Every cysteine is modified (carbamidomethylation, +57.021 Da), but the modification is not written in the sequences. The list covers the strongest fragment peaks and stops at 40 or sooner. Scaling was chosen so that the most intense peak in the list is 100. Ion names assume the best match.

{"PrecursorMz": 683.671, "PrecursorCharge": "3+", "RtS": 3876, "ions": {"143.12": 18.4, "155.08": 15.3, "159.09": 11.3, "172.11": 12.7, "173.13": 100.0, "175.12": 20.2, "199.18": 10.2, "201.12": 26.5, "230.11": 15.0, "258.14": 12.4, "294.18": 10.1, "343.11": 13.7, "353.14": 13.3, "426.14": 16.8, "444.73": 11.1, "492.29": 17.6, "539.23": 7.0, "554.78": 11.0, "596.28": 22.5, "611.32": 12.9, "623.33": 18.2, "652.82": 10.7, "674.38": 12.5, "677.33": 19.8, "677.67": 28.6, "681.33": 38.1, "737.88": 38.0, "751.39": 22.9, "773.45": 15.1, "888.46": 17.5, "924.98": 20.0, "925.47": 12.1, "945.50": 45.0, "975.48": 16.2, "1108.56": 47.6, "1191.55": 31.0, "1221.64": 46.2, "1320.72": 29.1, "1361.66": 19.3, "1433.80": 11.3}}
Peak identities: 175.12 = y1, 492.29 = y4, 623.33 = y5, 751.39 = y6, 888.46 = y7, 444.73 = y7 2+, 975.48 = y8, 1191.55 = y10, 596.28 = y10 2+, 652.82 = y11 2+, 1361.66 = y12, 681.33 = y12 2+, 737.88 = y13 2+, 343.11 = b3-NH3, 172.11 = a2, 677.33 = precursor-H2O 3+, 677.67 = precursor-NH3 3+, 173.13 = int. IS-CO, 201.12 = int. IS, 258.14 = int. GIS
Peptide: QACTLLGISESHQMGIFR selected as M+1
Reliability: 0.75
Runners-up: Q(deam)ACTLLGISESHQMGIFR (confidence 0.15)
Protein match: Unconventional myosin-Va (MYO5A, Q9Y4I1)

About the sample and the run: Species of origin: Homo sapiens. Conditions of this sample: strain: HCA2-hTert; material: primary fibroblasts; genotype: ATG7 knockout; treatment: heavy SILAC labeling (13C6 Arg, 13C6 Lys); time: 2 days of labeling; medium: SILAC MEM with 15% dialyzed FBS; setting: confluent quiescent culture. Digestion of the proteins employed trypsin. Acquired with HCD fragmentation.